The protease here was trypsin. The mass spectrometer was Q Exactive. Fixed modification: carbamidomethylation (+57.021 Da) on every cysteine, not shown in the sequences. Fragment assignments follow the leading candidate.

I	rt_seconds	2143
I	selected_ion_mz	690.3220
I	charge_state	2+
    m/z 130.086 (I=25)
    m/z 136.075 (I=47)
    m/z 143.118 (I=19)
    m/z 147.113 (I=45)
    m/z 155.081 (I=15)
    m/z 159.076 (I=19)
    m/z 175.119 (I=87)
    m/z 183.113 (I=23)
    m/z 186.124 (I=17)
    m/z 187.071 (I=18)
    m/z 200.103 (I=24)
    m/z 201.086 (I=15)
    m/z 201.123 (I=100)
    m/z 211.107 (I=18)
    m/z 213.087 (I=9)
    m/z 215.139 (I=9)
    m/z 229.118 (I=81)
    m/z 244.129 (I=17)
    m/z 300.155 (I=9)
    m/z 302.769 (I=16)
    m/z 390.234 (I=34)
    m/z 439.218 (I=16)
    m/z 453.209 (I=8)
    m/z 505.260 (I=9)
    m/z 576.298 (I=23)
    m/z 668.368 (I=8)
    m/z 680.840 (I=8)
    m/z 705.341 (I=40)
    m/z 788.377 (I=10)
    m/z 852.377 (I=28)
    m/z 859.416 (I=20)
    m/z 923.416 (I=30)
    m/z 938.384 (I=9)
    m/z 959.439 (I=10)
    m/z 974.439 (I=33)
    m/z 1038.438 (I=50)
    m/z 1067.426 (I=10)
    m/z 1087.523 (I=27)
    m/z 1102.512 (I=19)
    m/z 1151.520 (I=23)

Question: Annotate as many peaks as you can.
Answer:
130.09 y1-NH3
147.11 y1
159.08 int DA-CO
187.07 int DA
201.09 int EA
201.12 a2
211.11 b2-H2O
229.12 b2
244.13 int SGV
300.16 int LDA
390.23 y4
439.22 b4-H2O
453.21 y9-H2O^2
505.26 y5
576.30 y6
705.34 y7
788.38 y8-CH4SO
852.38 y8
859.42 y9-CH4SO
923.42 y9
974.44 y10-CH4SO
1038.44 y10
1087.52 y11-CH4SO
1151.52 y11

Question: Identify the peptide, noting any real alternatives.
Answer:
- EVLDAM(+15.99)EADSGVK (confidence 0.99)

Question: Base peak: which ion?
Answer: m/z 201.123 = a2; the first 2 residues (EV), charge 1+, minus CO.

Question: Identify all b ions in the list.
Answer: b2.

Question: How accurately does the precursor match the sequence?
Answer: Theoretical m/z = 690.3216, thus error = +0.6 ppm.